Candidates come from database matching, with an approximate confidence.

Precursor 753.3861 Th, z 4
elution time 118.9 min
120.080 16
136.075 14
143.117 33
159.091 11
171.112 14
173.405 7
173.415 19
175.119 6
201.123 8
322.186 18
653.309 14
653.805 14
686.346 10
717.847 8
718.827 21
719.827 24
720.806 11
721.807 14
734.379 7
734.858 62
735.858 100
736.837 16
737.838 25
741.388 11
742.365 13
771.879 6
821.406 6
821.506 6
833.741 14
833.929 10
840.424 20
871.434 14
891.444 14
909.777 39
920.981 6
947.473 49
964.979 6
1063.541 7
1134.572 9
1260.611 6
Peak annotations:
- 175.119: y1 +R
- 322.186: y2 +F
- 734.379: y6
- 821.406: y7 +S
- 1063.541: y9 +EL
- 1134.572: y10 +A
- 741.388: y13^2 +PIH
- 833.929: y15^2 +GQ
- 891.444: y16^2 +N[Deamidated]
- 964.979: y17^2 +F
- 833.741: y21^3
- 871.434: y22^3 +L
- 909.777: y23^3 +D
- 947.473: y24^3 +I
- 171.112: b2 +AV
- 143.117: a2
- 201.123: int. LS
- 120.080: immonium F
- 159.091: immonium W
Potential peptides: {"AVIDLNNRWFN[Deamidated]GQPIHAELSPVTDFR": "firm"}
Elemental formula: C136H204N38O40; Theoretical neutral mass: 3009.5097 Da; Precursor error: +1.9 ppm; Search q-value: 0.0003; Protein match: Splicing factor U2AF 35 kDa subunit (U2AF1, Q01081); Observed mass: 3009.515 Da

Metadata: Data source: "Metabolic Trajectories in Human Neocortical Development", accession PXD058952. Species sampled: Homo sapiens. Peptides were generated by digestion with trypsin. Acquired on Orbitrap Fusion with HCD.